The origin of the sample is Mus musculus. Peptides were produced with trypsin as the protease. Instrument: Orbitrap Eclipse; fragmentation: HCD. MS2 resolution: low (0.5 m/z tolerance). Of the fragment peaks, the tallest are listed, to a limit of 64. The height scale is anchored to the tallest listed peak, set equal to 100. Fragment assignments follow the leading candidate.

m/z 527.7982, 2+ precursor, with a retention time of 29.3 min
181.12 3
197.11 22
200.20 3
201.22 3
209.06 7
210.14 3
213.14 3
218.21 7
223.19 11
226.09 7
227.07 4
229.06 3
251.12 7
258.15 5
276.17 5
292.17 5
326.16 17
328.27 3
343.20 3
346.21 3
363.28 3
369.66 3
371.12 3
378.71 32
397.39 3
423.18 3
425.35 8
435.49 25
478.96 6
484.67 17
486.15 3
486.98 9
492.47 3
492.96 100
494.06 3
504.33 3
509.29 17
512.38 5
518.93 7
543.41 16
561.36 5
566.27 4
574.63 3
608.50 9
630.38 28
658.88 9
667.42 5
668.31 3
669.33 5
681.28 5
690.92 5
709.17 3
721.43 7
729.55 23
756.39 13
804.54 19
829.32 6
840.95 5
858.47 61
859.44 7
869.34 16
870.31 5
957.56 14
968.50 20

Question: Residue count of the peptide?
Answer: The peptide has 10 residues.

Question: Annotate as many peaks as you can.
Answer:
- 858.47: y_8
- 630.38: y_6
- 729.55: y_7
- 197.11: b_2
- 326.16: b_3
- 543.41: y_5
- 957.56: y_9
- 425.35: b_4
- 859.44: y_8 13C
- 276.17: y_2
- 258.15: y_2-18
- 512.38: b_5

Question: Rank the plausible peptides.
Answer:
  PVEVSPAVTR (prob. 99%)

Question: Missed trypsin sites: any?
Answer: Zero missed sites.

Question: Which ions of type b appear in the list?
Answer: b2, b3, b4 and b5.

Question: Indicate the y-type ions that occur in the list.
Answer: y2, y5, y6, y7, y8 and y9.